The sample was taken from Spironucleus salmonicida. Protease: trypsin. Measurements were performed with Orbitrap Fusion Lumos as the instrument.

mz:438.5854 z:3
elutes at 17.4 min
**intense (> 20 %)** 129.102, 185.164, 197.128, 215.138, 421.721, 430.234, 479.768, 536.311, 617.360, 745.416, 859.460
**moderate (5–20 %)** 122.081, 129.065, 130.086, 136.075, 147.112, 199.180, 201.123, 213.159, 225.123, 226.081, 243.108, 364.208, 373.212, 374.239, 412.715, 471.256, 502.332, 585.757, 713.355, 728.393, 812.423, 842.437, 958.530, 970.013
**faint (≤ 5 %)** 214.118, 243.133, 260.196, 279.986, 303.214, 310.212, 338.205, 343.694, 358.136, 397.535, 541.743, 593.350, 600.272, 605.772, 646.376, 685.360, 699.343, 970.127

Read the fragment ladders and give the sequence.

For precursor m/z 438.5854 and charge 3+: neutral mass 1312.734 Da.

The y-ion series, read from the C-terminus, with a start of 19.018 (water plus a proton):
y1 147.112: +128.094 = K
y2 260.196: +113.084 = L/I
y3 374.239: +114.043 = N
y4 502.332: +128.093 = K
y5 617.360: +115.028 = D
y6 745.416: +128.056 = Q
y7 859.460: +114.044 = N
y8 958.530: +99.070 = V
MH+ minus the last y ion: 355.21 = a gap (residues unknown)

These singly charged ions give only part of the sequence: [gap 355.21]VNQDKNLK. L = Leu or Ile.

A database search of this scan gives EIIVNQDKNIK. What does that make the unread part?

- EII: calculated 355.211, observed 355.21
The whole peptide comes to 1312.735 Da, against 1312.734 measured.

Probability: 0.99
Fragment assignments: {"y1": 147.112, "y2": 260.196, "y3": 374.239, "y4": 502.332, "y5": 617.360, "y6": 745.416, "y6++": 373.212, "y7": 859.460, "y7++": 430.234, "y8": 958.530, "y8++": 479.768, "y9++": 536.311, "b2": 243.133, "y1-H2O": 129.102, "y1-NH3": 130.086, "y6-NH3": 728.393, "y6-H2O++": 364.208, "y7-NH3": 842.437, "y7-NH3++": 421.721, "y8-NH3++": 471.256, "b2-H2O": 225.123, "b3-H2O": 338.205, "a2": 215.138, "int(IV-CO)": 185.164, "int(IV)": 213.159, "int(VN)": 214.118, "int(NQ)": 243.108, "int(NQD)": 358.136}